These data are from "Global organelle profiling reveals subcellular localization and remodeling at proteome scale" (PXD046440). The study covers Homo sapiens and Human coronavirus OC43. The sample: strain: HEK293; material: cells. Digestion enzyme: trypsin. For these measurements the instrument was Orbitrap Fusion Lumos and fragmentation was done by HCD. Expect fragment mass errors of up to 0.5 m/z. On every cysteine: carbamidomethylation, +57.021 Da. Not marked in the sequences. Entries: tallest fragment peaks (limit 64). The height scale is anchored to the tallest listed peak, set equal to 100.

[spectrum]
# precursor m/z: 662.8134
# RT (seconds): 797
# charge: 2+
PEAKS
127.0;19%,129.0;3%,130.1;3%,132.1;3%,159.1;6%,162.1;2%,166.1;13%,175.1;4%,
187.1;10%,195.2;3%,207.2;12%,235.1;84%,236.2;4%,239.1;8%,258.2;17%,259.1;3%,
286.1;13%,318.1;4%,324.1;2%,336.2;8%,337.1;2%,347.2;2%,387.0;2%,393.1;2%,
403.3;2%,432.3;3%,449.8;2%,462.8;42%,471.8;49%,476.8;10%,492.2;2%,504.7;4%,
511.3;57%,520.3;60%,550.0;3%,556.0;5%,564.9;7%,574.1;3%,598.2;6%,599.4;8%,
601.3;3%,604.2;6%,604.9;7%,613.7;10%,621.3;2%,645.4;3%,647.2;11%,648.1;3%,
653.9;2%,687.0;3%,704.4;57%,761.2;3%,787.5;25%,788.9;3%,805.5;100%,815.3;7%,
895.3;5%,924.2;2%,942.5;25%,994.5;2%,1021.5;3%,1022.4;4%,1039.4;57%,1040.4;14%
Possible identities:
  VWPHTGPTNCR 0.99
Molecular formula: C57H85N19O16S
Error: -1.5 ppm
Bond coverage: 7 of 10
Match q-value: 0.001
Protein match: Aspartyl/asparaginyl beta-hydroxylase (ASPH, Q12797)
Protein positions: 676-686
Species: Homo sapiens
Observed mass: 1323.612 Da
Cleavage: one end was not made by the enzyme
Matched peaks:
W immonium	159.1
y1	175.1
a2	258.2
b2	286.1
y2-NH3	318.1
y7 2+	403.3
y8-H2O 2+	462.8
y8 2+	471.8
a4	492.2
y9-H2O 2+	511.3
b4	520.3
y10 2+	613.7
b5	621.3
y5	647.2
y5 isotope	648.1
y6	704.4
y7-H2O	787.5
y7	805.5
y8	942.5
y9-H2O	1021.5
y9-NH3	1022.4
y9	1039.4
y9 isotope	1040.4